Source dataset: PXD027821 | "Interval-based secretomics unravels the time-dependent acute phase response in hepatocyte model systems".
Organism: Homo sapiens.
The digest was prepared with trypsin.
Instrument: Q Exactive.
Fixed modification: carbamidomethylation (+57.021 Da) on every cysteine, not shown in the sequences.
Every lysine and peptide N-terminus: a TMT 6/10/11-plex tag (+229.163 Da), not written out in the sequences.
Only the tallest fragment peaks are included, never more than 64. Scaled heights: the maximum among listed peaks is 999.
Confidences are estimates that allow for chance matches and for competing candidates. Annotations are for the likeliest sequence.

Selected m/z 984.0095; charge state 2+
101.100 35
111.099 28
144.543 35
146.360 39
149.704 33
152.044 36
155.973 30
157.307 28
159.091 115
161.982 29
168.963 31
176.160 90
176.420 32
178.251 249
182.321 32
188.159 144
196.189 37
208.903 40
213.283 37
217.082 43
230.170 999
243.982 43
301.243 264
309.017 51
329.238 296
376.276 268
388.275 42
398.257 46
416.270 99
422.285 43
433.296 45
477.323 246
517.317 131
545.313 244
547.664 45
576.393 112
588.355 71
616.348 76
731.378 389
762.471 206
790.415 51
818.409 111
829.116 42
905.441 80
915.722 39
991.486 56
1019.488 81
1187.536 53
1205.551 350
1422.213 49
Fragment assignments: 230.17 -> cleaved tag, 731.38 -> b5, 1205.55 -> b10, 329.24 -> b1, 376.28 -> y1, 301.24 -> a1, 477.32 -> y2, 545.31 -> b3, 762.47 -> y4, 517.32 -> a3, 159.09 -> imm. W, 576.39 -> y3, 818.41 -> b6, 416.27 -> b2, 1019.49 -> b8, 905.44 -> b7, 616.35 -> b4, 588.36 -> a4, 991.49 -> a8, 1187.54 -> b10-H2O, 790.42 -> a6, 398.26 -> b2-H2O, 217.08 -> SE internal, 388.28 -> a2
Peptide matches:
1) VSEADSSNADWVTK [high]
Modifications: only the fixed ones
Calculated mass: 1966.0049 Da
Precursor mass error: -0.2 ppm
Bonds covered: 12 of 13
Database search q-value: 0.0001
Organism: Homo sapiens
Residues whose order the peaks leave open: A9-D10